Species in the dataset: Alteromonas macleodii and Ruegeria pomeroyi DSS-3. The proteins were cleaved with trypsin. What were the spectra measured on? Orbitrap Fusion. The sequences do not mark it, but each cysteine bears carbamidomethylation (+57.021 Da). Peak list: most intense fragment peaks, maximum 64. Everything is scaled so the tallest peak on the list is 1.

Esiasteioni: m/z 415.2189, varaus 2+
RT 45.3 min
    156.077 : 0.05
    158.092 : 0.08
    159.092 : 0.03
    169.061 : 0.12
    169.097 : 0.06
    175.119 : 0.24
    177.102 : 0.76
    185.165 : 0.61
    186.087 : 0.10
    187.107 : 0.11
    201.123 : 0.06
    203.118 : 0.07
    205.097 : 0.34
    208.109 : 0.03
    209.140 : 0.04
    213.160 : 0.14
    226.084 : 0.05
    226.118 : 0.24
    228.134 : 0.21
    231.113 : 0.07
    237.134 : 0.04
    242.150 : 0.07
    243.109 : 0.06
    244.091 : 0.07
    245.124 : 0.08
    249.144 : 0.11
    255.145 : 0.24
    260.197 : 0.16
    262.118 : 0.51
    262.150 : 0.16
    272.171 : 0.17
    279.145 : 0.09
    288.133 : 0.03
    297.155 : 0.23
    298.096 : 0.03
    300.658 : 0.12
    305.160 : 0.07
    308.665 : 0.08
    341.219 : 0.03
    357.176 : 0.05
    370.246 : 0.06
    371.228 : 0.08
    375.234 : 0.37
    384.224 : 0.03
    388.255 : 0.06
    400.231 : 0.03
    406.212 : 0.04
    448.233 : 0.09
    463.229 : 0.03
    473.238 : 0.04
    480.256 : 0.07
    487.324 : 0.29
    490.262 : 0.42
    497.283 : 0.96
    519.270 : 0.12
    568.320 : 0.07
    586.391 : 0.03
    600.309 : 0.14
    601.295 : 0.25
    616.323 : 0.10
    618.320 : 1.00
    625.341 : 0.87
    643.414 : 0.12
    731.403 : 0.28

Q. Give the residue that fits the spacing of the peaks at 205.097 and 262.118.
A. gap=57.021; residue=glycine (G); residue mass=57.021

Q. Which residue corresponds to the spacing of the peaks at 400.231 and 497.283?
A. The gap amounts to 97.052; the matching residue is proline (P) at residue mass 97.053.

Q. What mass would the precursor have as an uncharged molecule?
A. 828.423 Da = 2 × (m/z − 1.00728).

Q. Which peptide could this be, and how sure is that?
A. GFGAPQPR
How sure: 0.99
Other possibilities: none

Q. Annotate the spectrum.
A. 158.092 y1-NH3, 175.119 y1, 177.102 a2, 205.097 b2, 226.118 int(GAP), 249.144 y4 2+, 255.145 y2-NH3, 262.118 b3, 272.171 y2, 297.155 int(APQ), 400.231 y3, 406.212 p-H2O 2+, 480.256 y4-NH3, 497.283 y4, 568.320 y5, 625.341 y6
Another precursor seems to contribute: ANGVVQIK, charge 2, m/z 414.75; its peaks: 186.087 b2, 243.109 b3, 260.197 y2, 388.255 y3, 487.324 y4, 586.391 y5, 643.414 y6